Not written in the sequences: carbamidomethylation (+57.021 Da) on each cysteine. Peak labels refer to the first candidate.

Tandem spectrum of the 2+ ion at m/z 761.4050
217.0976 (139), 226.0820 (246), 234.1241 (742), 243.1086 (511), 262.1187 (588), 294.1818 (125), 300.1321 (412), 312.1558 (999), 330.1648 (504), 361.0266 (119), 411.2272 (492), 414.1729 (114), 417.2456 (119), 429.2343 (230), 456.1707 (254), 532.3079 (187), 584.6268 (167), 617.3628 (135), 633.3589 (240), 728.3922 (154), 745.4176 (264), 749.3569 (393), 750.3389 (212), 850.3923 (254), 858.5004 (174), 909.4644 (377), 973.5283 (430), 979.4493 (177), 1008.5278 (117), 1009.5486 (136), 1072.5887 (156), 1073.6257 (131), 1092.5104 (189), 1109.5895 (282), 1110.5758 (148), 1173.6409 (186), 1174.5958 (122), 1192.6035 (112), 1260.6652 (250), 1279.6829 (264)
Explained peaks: 417.2456 -> y4, 617.3628 -> y5, 745.4176 -> y6, 858.5004 -> y7, 973.5283 -> y8, 1072.5887 -> y9, 1173.6409 -> y10, 1260.6652 -> y11, 262.1187 -> b2, 728.3922 -> y6-NH3, 234.1241 -> a2, 429.2343 -> internal-TVDI
Shortlist:
* NFSTVDIQK[+72.0211]NGVK, probability 0.75
* another sequence or form, probability 0.25
Neutral mass: 1520.795 Da

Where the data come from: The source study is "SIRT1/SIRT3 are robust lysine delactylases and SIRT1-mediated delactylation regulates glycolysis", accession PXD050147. This sample is of Homo sapiens origin. Conditions of this sample: strain: HepG2; material: cells; health: hepatoblastoma; genotype: SIRT1 knockout; extract: lysine lactylation peptide enrichment (pan anti-Kla). Digestion protease: trypsin. Peptides were fragmented with HCD and the spectra were recorded on Q Exactive HF.